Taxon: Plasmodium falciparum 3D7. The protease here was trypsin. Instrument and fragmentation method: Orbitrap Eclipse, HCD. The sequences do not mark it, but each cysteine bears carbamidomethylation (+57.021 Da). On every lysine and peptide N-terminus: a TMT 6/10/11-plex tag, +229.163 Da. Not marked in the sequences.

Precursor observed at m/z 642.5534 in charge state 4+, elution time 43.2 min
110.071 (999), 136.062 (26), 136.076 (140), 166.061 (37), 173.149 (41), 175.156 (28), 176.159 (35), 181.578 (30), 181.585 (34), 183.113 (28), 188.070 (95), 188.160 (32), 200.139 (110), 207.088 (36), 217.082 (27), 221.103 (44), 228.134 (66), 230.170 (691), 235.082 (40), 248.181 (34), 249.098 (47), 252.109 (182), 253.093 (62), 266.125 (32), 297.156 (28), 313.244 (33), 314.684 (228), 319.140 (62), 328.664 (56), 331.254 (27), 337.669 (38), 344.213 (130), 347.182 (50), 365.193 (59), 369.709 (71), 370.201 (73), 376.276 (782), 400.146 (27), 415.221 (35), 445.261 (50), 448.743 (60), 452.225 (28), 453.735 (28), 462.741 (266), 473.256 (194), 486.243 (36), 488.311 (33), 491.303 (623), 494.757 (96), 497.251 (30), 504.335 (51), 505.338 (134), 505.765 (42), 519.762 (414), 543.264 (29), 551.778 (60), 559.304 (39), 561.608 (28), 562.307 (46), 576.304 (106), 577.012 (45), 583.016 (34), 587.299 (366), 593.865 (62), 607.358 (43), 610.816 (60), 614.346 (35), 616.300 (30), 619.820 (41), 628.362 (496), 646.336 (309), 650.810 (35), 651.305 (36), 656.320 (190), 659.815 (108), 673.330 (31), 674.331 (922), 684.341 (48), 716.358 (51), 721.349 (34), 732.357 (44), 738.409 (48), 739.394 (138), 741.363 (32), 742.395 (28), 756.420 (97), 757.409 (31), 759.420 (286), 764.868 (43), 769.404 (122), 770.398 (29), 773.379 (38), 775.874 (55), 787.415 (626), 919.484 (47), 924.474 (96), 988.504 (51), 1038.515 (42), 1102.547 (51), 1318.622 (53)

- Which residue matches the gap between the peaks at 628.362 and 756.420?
  The spacing of 128.058 matches glutamine (Q), whose residue mass is 128.059.

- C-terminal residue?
  Lysine, K.

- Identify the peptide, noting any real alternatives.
  - NENSIHNISENS(ph)YQHDK | confident, 99%

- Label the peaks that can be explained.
  immonium H 110.071, immonium Y 136.076, internal NI-CO 200.139, internal SE 217.082, internal NI 228.134, tag ion 230.170, internal HN 252.109, internal HD 253.093, internal QH 266.125, y3^2 314.684, b1 344.213, internal IHN 365.193, y4-H2O^2 369.709, y4-NH3^2 370.201, y1 376.276, a2 445.261, internal NSIH 452.225, b6-H2O^2 453.735, b6^2 462.741, b2 473.256, y2 491.303, y6-H3PO4^2 494.757, b7^2 519.762, y7-H3PO4^2 551.778, a3 559.304, b8^2 576.304, b3 587.299, b9-H2O^2 610.816, y8-H3PO4^2 616.300, b9^2 619.820, y3 628.362, a4 646.336, b4-H2O 656.320, y9-H3PO4^2 659.815, b4 674.331, b10^2 684.341, y10-H3PO4^2 716.358, b11-H2O^2 732.357, y4-H2O 738.409, y4-NH3 739.394, b11^2 741.363, y4 756.420, a5 759.420, b5-H2O 769.404, y11-H3PO4^2 773.379, b12-H3PO4^2 775.874, b5 787.415, y5 919.484, b6 924.474, y6-H3PO4 988.504, b7 1038.515, y7-H3PO4 1102.547, y9-H3PO4 1318.622

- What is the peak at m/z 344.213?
  The annotation at m/z 344.213 is b1, which stands for the first residue (N), charge 1+.

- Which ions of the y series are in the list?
  y1, y2, y3, y4 and y5.